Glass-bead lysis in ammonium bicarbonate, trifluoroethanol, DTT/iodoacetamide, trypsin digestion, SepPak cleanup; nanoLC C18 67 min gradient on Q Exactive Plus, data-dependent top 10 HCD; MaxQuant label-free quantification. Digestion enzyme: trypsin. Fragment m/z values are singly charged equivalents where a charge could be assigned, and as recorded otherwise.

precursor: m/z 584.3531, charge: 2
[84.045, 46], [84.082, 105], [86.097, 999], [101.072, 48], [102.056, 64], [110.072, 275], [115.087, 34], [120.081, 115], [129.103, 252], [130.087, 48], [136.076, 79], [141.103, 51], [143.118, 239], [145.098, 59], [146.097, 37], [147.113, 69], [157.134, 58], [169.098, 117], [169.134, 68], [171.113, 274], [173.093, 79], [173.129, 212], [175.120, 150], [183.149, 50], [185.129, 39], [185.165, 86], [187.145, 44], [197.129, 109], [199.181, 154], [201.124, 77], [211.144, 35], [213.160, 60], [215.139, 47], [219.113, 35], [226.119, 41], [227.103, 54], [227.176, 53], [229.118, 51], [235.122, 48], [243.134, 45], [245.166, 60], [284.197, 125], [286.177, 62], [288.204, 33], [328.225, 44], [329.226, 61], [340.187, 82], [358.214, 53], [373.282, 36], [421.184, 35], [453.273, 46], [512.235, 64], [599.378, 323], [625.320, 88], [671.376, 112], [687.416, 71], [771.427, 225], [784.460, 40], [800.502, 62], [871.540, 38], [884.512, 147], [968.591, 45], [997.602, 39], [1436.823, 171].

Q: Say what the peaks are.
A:
- 147.113: y1 +K
- 373.282: y3 +LI
- 599.378: y5 +PE
- 771.427: y7 +GD
- 884.512: y8 +I
- 997.602: y9 +I
- 171.113: b2 +AV
- 284.197: b3 +I
- 129.103: y1-18
- 130.087: y1-17
- 143.118: a2
- 340.187: int. PEL
- 453.273: int. PELI
- 84.045: E-18 immonium
- 84.082: K-17 immonium
- 86.097: L/I immonium
- 102.056: E immonium

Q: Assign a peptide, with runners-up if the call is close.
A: AVIIGDPELIK (99%)

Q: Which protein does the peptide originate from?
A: Valine dehydrogenase (vdh5, A0ABY3Z313), residues 95 to 105.

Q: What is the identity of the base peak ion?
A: m/z 86.097, ion L/I immonium, the immonium ion of leucine or isoleucine.